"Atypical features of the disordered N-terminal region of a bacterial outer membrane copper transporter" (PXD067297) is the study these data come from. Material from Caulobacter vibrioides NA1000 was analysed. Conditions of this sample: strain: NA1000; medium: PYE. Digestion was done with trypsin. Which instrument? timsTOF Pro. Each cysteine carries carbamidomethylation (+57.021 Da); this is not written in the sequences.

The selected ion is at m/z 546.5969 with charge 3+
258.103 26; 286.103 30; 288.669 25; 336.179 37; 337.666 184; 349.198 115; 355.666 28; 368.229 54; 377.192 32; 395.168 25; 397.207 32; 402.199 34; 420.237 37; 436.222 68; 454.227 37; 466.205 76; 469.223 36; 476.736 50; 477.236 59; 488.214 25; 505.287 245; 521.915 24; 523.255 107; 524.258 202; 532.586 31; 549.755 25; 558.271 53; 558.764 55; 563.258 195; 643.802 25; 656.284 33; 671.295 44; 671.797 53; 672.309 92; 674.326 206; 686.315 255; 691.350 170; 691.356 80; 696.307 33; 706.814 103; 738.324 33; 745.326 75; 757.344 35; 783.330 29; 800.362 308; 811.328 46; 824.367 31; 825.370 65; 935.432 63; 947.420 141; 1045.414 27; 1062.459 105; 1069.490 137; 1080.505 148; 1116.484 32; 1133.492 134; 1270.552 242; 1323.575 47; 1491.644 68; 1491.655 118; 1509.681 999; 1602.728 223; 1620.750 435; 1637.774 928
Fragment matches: y4 (436.222); y5 +S (523.255); y6 +Y (686.315); y7 +N (800.362); y8 +F (947.420); y9 +D (1062.459); y10 +A (1133.492); y11 +H (1270.552); y12^2+ +A (671.295); y13^2+ +A (706.814); y14 +P (1509.681); b4 (368.229); b5 +H (505.287); b6^2+ +A (288.669); b7 +D (691.350); b9^2+ +FN (476.736); b10^2+ +Y (558.271); b14 (1491.655); y7-NH3 (783.330); y9-NH3 (1045.414); y10-NH3 (1116.484); y12-H2O (1323.575); b7-NH3 (674.326); b7-NH3^2+ (337.666); b9-NH3 (935.432); b10-NH3^2+ (549.755); b12-NH3^2+ (643.802); b13-NH3^2+ (672.309); prec (1637.774); internal PAAH (377.192); internal AHAD (395.168); internal PAAHAD (563.258); b9^2+ M+1 (477.236); y12^2+ M+1 (671.797)
Assignment: KPAAHADFNYSTGMK
ID confidence: 99%
Next best: n/a
PTMs: none
Chemical formula: C72H108N20O22S
Theoretical neutral mass: 1636.7668 Da
Precursor error: +1.3 ppm
Protein: Cytochrome c2 (CCNA_03030, A0A0H3CC26)
Residues: 106-120
Protein's organism: Caulobacter vibrioides
Precursor neutral mass: 1636.769 Da
Residues the ladder does not order: T12-M14